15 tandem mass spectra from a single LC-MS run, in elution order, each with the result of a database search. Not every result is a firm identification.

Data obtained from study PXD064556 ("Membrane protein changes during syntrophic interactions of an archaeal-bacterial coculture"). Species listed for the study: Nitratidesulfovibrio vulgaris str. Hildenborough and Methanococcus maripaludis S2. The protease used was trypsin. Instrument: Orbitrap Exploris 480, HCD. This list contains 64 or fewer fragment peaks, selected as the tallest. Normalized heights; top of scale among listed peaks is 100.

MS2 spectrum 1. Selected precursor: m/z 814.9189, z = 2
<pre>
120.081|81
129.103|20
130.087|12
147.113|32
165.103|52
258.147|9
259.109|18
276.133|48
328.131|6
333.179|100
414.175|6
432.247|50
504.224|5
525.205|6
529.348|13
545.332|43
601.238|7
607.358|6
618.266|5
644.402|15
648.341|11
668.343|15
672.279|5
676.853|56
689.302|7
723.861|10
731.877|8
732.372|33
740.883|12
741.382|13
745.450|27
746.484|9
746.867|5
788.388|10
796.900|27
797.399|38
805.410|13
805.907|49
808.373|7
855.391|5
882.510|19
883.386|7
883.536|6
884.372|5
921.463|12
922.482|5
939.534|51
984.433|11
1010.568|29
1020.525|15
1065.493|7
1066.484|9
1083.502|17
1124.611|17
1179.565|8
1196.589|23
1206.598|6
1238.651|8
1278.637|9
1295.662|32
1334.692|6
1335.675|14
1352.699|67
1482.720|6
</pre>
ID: FQGGNNAGHTVLVGEK with an M+1 precursor [0.99]
Fragment ions:
y1: 147.11
y3: 333.18
y4: 432.25
y5: 545.33
y6: 644.40
y7: 745.45
y8: 882.51
y9: 939.53
y10: 1010.57
y11: 1124.61
y12: 1238.65
y14: 1352.70
y14^2+: 676.85
y15^2+: 740.88
b2: 276.13
b5: 504.22
b6: 618.27
b7: 689.30
b9: 883.39
b10: 984.43
b11: 1083.50
b12: 1196.59
b13: 1295.66
y1-18: 129.10
y1-17: 130.09
y2-18: 258.15
y14-18: 1334.69
y14-17: 1335.68
y14-17^2+: 668.34
y15-18^2+: 731.88
y15-17^2+: 732.37
b2-17: 259.11
b6-17: 601.24
b7-17: 672.28
b11-18: 1065.49
b11-17: 1066.48
b12-17: 1179.57
b13-17: 1278.64
a9: 855.39
prec-18^2+: 805.41
prec-17^2+: 805.91
F immonium: 120.08
y15^2+ isotope: 741.38

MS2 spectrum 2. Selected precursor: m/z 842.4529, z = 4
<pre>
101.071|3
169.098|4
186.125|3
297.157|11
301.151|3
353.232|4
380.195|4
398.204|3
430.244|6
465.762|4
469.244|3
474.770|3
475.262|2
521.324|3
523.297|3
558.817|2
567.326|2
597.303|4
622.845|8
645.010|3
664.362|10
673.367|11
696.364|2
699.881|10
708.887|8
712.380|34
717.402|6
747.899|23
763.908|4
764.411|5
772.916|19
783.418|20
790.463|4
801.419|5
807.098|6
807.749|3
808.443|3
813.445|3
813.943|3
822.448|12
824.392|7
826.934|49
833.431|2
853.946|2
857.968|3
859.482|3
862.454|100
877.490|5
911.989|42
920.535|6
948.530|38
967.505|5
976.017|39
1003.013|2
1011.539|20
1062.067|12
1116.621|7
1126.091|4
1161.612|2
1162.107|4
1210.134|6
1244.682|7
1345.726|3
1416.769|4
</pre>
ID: PVRPAPTASAPAQTAQVASAAPATAPSRPAMPATR [0.90]
Fragment ions:
y14^2+: 712.38
y14^3+: 475.26
y15^2+: 747.90
y16^2+: 783.42
y17^2+: 826.93
y18^2+: 862.45
y19^2+: 911.99
y20^2+: 976.02
y21^2+: 1011.54
y22^2+: 1062.07
y23^2+: 1126.09
y24^2+: 1161.61
y25^2+: 1210.13
y25^3+: 807.10
b3: 353.23
b5: 521.32
b8: 790.46
b9: 877.49
b10: 948.53
b10^2+: 474.77
b11^2+: 523.30
b12: 1116.62
b12^2+: 558.82
b13: 1244.68
b13^2+: 622.85
b14: 1345.73
b14^2+: 673.37
b15: 1416.77
b15^2+: 708.89
b16^2+: 772.92
b17^2+: 822.45
b18^2+: 857.97
y18-17^2+: 853.95
y20-17^2+: 967.51
y21-17^2+: 1003.01
b9-18: 859.48
b9-18^2+: 430.24
b10-18^2+: 465.76
b14-18^2+: 664.36
b15-18^2+: 699.88
b16-18^2+: 763.91
b16-17^2+: 764.41
b17-18^2+: 813.45
b17-17^2+: 813.94
a10: 920.54
internal-PA: 169.10
internal-PAQ: 297.16
internal-AQT: 301.15
internal-PAQT: 398.20
internal-PAQTA: 469.24
internal-PAQTAQ: 597.30
Q immonium: 101.07
y24^2+ isotope: 1162.11

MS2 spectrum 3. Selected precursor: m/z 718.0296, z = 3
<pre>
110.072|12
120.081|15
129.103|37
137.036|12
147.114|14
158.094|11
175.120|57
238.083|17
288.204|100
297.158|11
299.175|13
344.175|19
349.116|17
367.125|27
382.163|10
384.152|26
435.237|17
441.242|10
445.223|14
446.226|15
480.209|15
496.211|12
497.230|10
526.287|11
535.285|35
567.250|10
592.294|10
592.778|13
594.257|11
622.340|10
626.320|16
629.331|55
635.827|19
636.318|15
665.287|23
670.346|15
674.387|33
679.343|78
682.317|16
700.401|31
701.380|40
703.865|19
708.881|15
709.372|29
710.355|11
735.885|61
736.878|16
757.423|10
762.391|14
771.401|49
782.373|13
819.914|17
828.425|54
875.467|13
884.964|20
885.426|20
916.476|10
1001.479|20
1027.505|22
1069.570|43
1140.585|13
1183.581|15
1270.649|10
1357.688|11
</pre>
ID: H(ox)TELNALSSNPNTKPEDIR [0.70]
Fragment ions:
y1: 175.12
y2: 288.20
y5: 629.33
y6: 757.42
y9: 1069.57
y9^2+: 535.29
y11: 1270.65
y11^2+: 635.83
y12: 1357.69
y12^2+: 679.34
y13^2+: 735.89
y14^2+: 771.40
y15^2+: 828.43
y16^2+: 884.96
b3: 384.15
b4: 497.23
b6: 682.32
b14^2+: 762.39
y1-17: 158.09
y9-18^2+: 526.29
y12-18^2+: 670.35
y15-17^2+: 819.91
b5-17: 594.26
b6-17: 665.29
internal-LNA: 299.18
H immonium: 110.07

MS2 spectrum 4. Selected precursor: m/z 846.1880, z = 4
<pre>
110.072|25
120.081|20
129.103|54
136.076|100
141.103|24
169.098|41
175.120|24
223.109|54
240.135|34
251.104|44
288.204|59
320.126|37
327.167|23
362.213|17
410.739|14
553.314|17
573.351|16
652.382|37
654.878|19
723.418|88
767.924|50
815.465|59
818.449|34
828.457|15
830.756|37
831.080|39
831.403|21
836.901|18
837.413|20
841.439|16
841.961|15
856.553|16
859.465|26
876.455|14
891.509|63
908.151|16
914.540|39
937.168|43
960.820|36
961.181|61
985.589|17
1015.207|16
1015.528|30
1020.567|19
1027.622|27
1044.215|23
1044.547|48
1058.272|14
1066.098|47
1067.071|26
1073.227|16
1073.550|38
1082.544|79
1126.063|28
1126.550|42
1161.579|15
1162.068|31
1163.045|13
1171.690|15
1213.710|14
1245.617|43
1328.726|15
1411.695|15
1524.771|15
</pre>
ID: NAKPAAVAPAPAASPAEDAGVIDFEDFQKVDIR with an M+1 precursor [0.90]
Fragment ions:
y1: 175.12
y2: 288.20
y8: 1020.57
y11: 1411.70
y12: 1524.77
y15^2+: 876.46
y19^2+: 1082.54
y20^2+: 1126.06
y21^2+: 1161.58
y23^2+: 1245.62
y23^3+: 830.76
b6: 553.31
b7: 652.38
b8: 723.42
b8^2+: 362.21
b9^2+: 410.74
b10: 891.51
prec-18^4+: 841.44
internal-PAA: 240.14
internal-PAAS: 327.17
F immonium: 120.08

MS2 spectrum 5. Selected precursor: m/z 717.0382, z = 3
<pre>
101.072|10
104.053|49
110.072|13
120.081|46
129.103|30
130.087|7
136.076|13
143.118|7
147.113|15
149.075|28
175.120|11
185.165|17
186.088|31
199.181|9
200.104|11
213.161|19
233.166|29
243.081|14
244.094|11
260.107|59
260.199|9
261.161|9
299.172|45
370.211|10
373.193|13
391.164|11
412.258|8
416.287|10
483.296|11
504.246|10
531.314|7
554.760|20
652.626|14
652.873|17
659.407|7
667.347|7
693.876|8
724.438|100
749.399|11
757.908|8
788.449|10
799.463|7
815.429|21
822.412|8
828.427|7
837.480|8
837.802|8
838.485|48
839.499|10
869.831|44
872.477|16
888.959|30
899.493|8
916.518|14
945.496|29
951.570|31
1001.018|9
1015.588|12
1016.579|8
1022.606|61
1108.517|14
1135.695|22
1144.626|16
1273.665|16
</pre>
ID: MQLFDQLEEVQEKN(deam)GVIK [0.99]
Fragment ions:
y1: 147.11
y2: 260.20
y4: 416.29
y5: 531.31
y6: 659.41
y7: 788.45
y8: 916.52
y9: 1015.59
y10: 1144.63
y11: 1273.67
y12^2+: 693.88
y13^2+: 757.91
y14^2+: 815.43
y15^2+: 888.96
y16^2+: 945.50
b2: 260.11
b3: 373.19
y1-18: 129.10
y1-17: 130.09
y8-17: 899.49
y13-17^2+: 749.40
y17-17^2+: 1001.02
b2-17: 243.08
internal-FDQ: 391.16
internal-QLFD: 504.25
Q immonium: 101.07
M immonium: 104.05
F immonium: 120.08

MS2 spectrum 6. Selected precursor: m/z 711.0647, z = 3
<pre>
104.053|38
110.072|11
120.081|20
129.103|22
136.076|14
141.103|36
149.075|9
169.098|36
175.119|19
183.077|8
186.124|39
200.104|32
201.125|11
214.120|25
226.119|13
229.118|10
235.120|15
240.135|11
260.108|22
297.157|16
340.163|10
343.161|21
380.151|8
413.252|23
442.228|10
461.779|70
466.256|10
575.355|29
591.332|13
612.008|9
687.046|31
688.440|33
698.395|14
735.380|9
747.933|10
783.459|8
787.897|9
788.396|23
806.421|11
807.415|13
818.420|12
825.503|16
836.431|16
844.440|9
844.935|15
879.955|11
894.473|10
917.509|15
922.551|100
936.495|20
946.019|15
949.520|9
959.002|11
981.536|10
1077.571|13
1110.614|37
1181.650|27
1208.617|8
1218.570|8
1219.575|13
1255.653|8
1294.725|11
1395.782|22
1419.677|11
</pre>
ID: APAGPGNAVTLAGMPHLSSLLR with an M+1 precursor [0.99]
Fragment ions:
y1: 175.12
y5: 575.36
y6: 688.44
y7: 825.50
y7^2+: 413.25
y8: 922.55
y8^2+: 461.78
y10: 1110.61
y11: 1181.65
y11^2+: 591.33
y12: 1294.73
y13: 1395.78
y13^2+: 698.40
y14^2+: 747.93
y18^2+: 917.51
y19^2+: 946.02
y20^2+: 981.54
y21^3+: 687.05
b2: 169.10
b3: 240.14
b4: 297.16
b9: 735.38
b10: 836.43
b11: 949.52
b13: 1077.57
b14: 1208.62
b10-18: 818.42
a2: 141.10
internal-VT: 201.13
internal-PAG: 226.12
internal-PH: 235.12
internal-AGM: 260.11
internal-PGNA: 340.16
M immonium: 104.05
H immonium: 110.07

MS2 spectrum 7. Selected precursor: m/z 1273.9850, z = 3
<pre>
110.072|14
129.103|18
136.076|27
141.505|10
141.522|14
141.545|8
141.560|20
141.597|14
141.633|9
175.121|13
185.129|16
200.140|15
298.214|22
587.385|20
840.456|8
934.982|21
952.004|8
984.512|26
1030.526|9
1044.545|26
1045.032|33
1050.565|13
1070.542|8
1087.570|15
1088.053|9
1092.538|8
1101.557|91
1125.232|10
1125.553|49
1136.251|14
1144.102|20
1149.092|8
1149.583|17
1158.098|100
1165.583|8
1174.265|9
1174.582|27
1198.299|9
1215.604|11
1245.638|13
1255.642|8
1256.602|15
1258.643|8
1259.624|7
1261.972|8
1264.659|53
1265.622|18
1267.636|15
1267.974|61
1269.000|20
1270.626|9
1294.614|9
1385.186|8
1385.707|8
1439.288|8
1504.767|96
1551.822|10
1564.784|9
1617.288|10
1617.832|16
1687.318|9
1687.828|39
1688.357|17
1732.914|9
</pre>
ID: NIADADLNDRIQIVQGDVHNIPIEDNYADLIVSR with an M+1 precursor [0.90]
Fragment ions:
y1: 175.12
y5: 587.39
y9: 1050.57
y10: 1165.58
y11: 1294.61
y13: 1504.77
y14: 1617.83
y16^2+: 934.98
y17^2+: 984.51
y19^2+: 1070.54
y25^2+: 1439.29
y31^3+: 1174.27
b14: 1551.82
b15^2+: 840.46
b19^2+: 1044.55
b20^2+: 1101.56
b21^2+: 1158.10
b25^2+: 1385.19
y20-18^2+: 1125.55
b20-18^2+: 1092.54
b21-18^2+: 1149.09
b21-17^2+: 1149.58
a2: 200.14
prec-18^3+: 1267.64
prec-17^3+: 1267.97
internal-IA: 185.13
H immonium: 110.07
Y immonium: 136.08

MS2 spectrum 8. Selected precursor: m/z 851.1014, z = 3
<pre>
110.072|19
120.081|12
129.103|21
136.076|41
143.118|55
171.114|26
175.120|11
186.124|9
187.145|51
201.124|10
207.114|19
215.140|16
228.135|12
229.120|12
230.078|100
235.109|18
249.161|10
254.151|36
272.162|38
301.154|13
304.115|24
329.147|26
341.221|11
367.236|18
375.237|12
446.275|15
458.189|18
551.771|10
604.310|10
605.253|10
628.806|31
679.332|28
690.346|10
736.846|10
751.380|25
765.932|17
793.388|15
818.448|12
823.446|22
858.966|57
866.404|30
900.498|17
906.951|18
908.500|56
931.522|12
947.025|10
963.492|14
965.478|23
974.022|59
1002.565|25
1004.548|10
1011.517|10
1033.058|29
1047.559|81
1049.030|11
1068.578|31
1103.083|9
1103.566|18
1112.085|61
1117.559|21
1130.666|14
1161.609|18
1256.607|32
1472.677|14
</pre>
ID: N(deam)NVEFMVADEASLKALKEDLASR [0.60]; NN(deam)VEFMVADEASLKALKEDLASR [0.40]
These differ only in where the modification sits.
Fragment ions (first sequence):
y1: 175.12
y4: 446.28
y6: 690.35
y7: 818.45
y8: 931.52
y9: 1002.57
y10: 1130.67
y14^2+: 765.93
y15^2+: 823.45
y16^2+: 858.97
y17^2+: 908.50
y18^2+: 974.02
y19^2+: 1047.56
y20^2+: 1112.09
y21^2+: 1161.61
b2: 230.08
b3: 329.15
b4: 458.19
y20-17^2+: 1103.57
a3: 301.15
internal-VA-28: 143.12
internal-VA: 171.11
internal-SL: 201.12
internal-VE: 229.12
internal-ASL-18: 254.15
internal-ASL: 272.16
F immonium: 120.08

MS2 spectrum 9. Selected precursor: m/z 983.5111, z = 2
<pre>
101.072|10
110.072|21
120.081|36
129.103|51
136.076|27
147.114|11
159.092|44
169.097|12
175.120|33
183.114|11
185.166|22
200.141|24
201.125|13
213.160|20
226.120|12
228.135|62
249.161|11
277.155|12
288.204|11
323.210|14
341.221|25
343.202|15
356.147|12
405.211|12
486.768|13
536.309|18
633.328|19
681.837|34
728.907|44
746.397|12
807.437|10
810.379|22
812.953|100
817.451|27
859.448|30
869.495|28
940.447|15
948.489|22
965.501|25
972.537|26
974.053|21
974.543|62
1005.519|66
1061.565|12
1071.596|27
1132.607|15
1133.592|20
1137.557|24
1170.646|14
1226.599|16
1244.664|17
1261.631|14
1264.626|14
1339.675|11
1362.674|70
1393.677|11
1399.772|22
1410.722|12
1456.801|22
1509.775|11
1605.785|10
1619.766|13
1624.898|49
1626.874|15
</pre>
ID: LVFDQTEALMAIDINSGK with an M+1 precursor [0.99]
Fragment ions:
y1: 147.11
y4: 405.21
y6: 633.33
y7: 746.40
y8: 817.45
y9: 948.49
y10: 1061.57
y11: 1132.61
y12: 1261.63
y13: 1362.67
y13^2+: 681.84
y15: 1605.79
b2: 213.16
y1-18: 129.10
a2: 185.17
Q immonium: 101.07
F immonium: 120.08

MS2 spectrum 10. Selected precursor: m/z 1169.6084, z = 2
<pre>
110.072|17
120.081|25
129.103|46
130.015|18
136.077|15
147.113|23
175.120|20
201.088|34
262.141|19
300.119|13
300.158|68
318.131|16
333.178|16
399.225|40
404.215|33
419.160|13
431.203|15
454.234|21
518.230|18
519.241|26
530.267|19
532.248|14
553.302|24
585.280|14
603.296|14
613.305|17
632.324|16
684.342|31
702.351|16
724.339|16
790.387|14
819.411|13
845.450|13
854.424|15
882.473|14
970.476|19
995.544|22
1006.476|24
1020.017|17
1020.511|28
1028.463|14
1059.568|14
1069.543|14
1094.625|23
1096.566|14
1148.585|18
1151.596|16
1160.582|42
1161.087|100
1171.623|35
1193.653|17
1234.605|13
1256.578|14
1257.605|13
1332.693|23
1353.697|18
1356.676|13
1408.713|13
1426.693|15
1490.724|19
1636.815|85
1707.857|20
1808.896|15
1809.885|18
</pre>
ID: EAVVMTAPIAVLHSEASLDAADK [0.75]
Fragment ions:
y1: 147.11
y2: 262.14
y3: 333.18
y4: 404.22
y5: 519.24
y6: 632.32
y8: 790.39
y10: 1006.48
y14: 1426.69
y19^2+: 970.48
y20^2+: 1020.02
y21^2+: 1069.54
b2: 201.09
b3: 300.16
b4: 399.23
b5: 530.27
b7: 702.35
b22^2+: 1096.57
y1-18: 129.10
y14-18: 1408.71
y17-18^2+: 845.45
b6-18: 613.31
b7-18: 684.34
prec-18^2+: 1160.58
prec-17^2+: 1161.09
H immonium: 110.07
y20^2+ isotope: 1020.51

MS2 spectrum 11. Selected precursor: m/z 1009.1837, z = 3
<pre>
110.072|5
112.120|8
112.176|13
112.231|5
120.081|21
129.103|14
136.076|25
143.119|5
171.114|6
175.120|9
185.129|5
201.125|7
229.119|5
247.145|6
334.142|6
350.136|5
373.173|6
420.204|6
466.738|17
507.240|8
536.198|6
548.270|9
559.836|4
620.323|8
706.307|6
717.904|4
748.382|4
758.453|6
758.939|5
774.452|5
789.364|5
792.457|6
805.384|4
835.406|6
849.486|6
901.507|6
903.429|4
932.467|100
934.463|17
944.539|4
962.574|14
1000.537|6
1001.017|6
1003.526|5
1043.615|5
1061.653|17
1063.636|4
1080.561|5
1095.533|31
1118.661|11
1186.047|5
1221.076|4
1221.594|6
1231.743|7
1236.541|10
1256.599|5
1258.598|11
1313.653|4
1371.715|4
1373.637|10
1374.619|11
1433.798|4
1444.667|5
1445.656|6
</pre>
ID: EVVLHTLGLVGLSDFADYYPSQLSGGMR with an M+1 precursor [0.99]
Fragment ions:
y1: 175.12
y4: 420.20
y5: 507.24
y6: 620.32
y7: 748.38
y8: 835.41
y9: 932.47
y9^2+: 466.74
y10: 1095.53
y10^2+: 548.27
y11: 1258.60
y12: 1373.64
y13: 1444.67
b2: 229.12
b7: 792.46
b8: 849.49
b9: 962.57
b10: 1061.65
b11: 1118.66
b11^2+: 559.84
b12: 1231.74
b14: 1433.80
b7-18: 774.45
b10-18: 1043.62
a2: 201.13
internal-LG-28: 143.12
internal-LG: 171.11
internal-DFA: 334.14
internal-SDF: 350.14
internal-GLSD: 373.17
H immonium: 110.07
F immonium: 120.08
Y immonium: 136.08

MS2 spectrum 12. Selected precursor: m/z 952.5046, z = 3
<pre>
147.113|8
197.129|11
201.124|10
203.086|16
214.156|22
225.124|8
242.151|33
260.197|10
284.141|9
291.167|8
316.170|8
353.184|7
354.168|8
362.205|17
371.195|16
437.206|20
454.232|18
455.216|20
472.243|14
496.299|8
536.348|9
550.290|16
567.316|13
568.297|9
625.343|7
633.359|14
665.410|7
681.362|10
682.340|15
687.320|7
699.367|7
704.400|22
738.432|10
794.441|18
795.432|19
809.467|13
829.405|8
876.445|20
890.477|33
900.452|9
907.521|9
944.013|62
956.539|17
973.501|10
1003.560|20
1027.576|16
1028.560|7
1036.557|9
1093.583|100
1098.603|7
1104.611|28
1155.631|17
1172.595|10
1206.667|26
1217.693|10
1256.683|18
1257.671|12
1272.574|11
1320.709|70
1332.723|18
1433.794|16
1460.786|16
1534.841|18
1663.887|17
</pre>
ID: no confident match

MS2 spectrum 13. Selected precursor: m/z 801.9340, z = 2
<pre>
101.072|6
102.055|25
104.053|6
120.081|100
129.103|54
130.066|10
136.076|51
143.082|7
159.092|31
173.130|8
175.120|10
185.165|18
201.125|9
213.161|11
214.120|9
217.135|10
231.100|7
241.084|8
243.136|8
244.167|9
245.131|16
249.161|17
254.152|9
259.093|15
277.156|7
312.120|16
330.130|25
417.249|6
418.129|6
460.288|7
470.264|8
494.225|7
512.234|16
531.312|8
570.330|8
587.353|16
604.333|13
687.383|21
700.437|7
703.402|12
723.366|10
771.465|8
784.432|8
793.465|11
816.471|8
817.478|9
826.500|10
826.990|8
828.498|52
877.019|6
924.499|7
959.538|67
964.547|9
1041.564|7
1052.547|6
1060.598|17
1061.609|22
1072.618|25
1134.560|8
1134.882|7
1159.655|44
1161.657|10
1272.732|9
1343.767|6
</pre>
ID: EEALSIMGALGLLER with an M+1 precursor [0.99]
Fragment ions:
y1: 175.12
y3: 417.25
y5: 587.35
y6: 700.44
y7: 771.47
y8: 828.50
y9: 959.54
y10: 1072.62
y11: 1159.66
y12: 1272.73
y13: 1343.77
b2: 259.09
b3: 330.13
y5-17: 570.33
b2-18: 241.08
b3-18: 312.12
b5-18: 512.23
a1: 102.06
a2: 231.10
M immonium: 104.05

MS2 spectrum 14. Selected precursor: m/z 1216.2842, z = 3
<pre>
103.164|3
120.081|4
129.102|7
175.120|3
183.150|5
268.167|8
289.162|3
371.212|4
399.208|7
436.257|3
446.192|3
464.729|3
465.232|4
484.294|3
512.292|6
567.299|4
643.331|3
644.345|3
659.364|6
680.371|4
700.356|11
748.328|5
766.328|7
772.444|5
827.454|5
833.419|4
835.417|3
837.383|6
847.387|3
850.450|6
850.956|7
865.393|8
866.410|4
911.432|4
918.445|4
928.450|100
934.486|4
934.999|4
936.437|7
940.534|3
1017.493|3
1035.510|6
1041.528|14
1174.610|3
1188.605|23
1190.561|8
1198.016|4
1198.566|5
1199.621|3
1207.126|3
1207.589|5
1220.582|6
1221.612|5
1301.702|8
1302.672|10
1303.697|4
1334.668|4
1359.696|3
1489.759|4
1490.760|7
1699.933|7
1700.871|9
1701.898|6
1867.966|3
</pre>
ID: VTSEYGEVAVNAITTDQPAPLGMIFIPMGPWANR with an M+1 precursor [0.90]
Fragment ions:
y1: 175.12
y2: 289.16
y5: 643.33
y6: 700.36
y8: 928.45
y8^2+: 464.73
y9: 1041.53
y10: 1188.61
y11: 1301.70
y13: 1489.76
y15^2+: 850.45
y17: 1867.97
y17^2+: 934.49
b7: 766.33
b8: 865.39
b9: 936.44
b10: 1035.51
b12: 1220.58
y8-17: 911.43
b7-18: 748.33
b8-18: 847.39
b10-18: 1017.49
internal-PLG: 268.17
internal-PLGM: 399.21
internal-PAPLG: 436.26
internal-TTDQ: 446.19
internal-PLGMI: 512.29
internal-PAPLGM: 567.30
internal-PLGMIF: 659.36
F immonium: 120.08
y8^2+ isotope: 465.23
y15^2+ isotope: 850.96
y13 isotope: 1490.76

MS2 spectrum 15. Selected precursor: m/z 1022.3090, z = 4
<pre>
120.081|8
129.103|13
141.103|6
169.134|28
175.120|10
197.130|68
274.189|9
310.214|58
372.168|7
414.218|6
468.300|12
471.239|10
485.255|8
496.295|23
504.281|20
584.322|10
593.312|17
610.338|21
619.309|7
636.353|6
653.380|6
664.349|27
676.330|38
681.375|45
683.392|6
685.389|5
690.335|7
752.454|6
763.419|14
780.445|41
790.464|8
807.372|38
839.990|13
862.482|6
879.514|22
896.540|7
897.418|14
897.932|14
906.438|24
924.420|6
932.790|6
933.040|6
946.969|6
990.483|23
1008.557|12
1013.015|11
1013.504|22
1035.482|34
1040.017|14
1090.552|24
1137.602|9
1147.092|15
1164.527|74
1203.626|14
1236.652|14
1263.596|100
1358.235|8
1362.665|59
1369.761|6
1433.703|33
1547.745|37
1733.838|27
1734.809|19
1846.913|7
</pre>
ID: KAMEMVKPVLLEPLVLLTVSVPDEFMGDVIGDLSSRR with an M+2 precursor [0.90]
Fragment ions:
y1: 175.12
y16^2+: 897.42
y17^2+: 946.97
y18^2+: 990.48
y19^2+: 1040.02
y20^2+: 1090.55
y21^2+: 1147.09
y22^2+: 1203.63
y25^2+: 1358.24
b6: 690.34
b12: 1369.76
b12^2+: 685.39
b14^2+: 790.46
b15^2+: 839.99
b16^2+: 896.54
F immonium: 120.08